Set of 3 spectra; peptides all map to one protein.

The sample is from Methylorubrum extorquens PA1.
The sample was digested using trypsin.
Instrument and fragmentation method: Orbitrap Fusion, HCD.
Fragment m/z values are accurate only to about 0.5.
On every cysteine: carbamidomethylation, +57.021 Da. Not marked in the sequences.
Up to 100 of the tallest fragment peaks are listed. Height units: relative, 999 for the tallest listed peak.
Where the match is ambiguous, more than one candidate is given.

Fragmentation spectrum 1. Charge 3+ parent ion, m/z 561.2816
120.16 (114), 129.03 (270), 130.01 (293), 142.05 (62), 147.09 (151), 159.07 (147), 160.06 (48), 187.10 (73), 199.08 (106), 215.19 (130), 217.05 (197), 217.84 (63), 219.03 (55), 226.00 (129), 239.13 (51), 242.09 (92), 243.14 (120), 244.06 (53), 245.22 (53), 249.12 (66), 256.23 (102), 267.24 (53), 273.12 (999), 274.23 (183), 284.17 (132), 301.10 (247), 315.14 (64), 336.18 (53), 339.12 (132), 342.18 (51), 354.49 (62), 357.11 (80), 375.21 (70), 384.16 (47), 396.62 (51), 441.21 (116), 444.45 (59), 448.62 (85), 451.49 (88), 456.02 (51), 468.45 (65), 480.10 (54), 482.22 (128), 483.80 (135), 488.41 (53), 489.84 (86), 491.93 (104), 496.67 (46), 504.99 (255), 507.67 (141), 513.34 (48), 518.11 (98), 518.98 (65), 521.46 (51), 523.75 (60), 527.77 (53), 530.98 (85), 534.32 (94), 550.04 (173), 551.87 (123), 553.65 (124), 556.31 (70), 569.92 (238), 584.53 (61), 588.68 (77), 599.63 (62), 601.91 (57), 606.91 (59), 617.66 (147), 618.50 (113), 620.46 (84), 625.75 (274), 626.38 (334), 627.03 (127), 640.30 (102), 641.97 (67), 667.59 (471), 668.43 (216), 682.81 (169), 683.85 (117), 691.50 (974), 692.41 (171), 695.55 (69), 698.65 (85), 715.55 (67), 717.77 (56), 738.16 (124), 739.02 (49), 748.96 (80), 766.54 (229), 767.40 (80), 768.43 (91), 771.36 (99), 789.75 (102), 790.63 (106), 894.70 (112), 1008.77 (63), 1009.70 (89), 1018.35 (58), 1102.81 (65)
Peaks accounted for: 273.12: a2; 691.50: y12^2+; 667.59: y6; 625.75: y11^2+; 504.99: y9^2+; 301.10: b2; 766.54: y7; 668.43: y6 isotope; 147.09: y1; 159.07: immonium W; 284.17: b2-17; 482.22: y4; 120.16: immonium F; 894.70: y8; 771.36: b6-17; 768.43: b13^2+; 767.40: y7 isotope; 1008.77: y9
Sequences that fit:
#1 NWMLENKVGQTSFK (98%)

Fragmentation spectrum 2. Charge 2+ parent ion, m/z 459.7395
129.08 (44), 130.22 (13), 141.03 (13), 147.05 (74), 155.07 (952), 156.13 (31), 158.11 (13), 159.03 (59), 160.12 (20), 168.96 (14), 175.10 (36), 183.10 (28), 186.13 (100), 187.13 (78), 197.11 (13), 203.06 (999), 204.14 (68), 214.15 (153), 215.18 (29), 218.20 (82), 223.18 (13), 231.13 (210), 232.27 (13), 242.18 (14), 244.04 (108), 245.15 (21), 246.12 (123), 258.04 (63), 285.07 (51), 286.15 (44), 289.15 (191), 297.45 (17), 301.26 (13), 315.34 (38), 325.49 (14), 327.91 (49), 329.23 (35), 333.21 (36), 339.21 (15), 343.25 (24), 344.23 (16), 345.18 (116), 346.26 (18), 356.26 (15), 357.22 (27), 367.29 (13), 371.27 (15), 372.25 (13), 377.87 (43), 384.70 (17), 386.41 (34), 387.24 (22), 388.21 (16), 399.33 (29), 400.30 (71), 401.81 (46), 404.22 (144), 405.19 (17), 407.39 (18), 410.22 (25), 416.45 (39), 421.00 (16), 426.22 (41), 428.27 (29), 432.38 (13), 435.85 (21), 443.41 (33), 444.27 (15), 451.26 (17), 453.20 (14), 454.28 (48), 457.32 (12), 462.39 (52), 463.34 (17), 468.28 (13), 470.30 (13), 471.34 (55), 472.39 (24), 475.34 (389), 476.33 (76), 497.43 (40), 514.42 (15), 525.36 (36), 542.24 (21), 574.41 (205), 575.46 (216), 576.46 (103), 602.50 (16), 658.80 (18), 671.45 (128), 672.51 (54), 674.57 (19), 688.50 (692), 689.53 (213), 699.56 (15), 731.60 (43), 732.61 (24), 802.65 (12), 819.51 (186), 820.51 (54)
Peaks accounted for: 203.06: a2; 688.50: y7; 475.34: y5; 689.53: y7 isotope; 231.13: b2; 574.41: y6; 289.15: y3; 819.51: y8; 404.22: y4; 671.45: y7-17; 345.18: b3; 218.20: y2; 476.33: y5 isotope; 147.05: y1; 820.51: y8 isotope; 672.51: y7-17 isotope; 426.22: b4-18; 497.43: b5-18; 405.19: y4 isotope
Sequences that fit:
#1 VMNVADAAK (99%)

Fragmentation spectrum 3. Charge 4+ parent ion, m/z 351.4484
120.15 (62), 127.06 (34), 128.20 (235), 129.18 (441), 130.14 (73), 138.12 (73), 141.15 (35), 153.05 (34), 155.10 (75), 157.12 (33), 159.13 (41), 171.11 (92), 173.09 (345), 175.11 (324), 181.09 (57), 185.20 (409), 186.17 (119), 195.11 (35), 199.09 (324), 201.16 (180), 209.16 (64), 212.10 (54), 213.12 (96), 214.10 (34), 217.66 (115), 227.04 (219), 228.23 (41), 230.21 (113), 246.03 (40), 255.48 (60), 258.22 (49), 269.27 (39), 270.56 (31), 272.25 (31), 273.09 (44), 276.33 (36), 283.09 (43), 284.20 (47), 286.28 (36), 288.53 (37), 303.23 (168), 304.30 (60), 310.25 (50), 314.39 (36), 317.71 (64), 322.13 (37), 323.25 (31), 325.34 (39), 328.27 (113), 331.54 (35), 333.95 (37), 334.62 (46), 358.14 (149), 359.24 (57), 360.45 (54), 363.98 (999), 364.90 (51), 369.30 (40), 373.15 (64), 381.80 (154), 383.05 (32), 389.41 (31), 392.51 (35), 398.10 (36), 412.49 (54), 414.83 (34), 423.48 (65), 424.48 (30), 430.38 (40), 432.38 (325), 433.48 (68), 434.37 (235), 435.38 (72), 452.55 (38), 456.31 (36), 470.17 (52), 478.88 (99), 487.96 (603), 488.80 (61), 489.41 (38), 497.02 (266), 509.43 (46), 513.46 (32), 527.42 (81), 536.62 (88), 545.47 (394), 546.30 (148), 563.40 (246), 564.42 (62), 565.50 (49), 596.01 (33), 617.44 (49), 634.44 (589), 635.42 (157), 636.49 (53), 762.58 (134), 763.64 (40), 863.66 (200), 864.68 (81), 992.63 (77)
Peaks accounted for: 363.98: y9^3+; 487.96: y8-18^2+; 634.44: y5; 185.20: a2; 545.47: y9^2+; 432.38: y7^2+; 175.11: y1; 497.02: y8^2+; 563.40: y4; 434.37: y3; 863.66: y7; 303.23: y2; 635.42: y5 isotope; 381.80: y6^2+; 762.58: y6; 217.66: y3^2+; 213.12: b2; 536.62: y9-18^2+; 864.68: y7 isotope; 992.63: y8; 435.38: y3 isotope; 564.42: y4 isotope; 763.64: y6 isotope; 314.39: b3
Sequences that fit:
#1 IVTPETKAEMKR (99%)

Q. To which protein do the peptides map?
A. Ketol-acid reductoisomerase (NADP(+)) (ilvC, A9VZF3).

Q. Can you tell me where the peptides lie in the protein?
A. VMNVADAAK (64-72), IVTPETKAEMKR (266-277), NWMLENKVGQTSFK (290-303).

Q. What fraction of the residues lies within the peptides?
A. That is 35 of 339 residues, so 10%.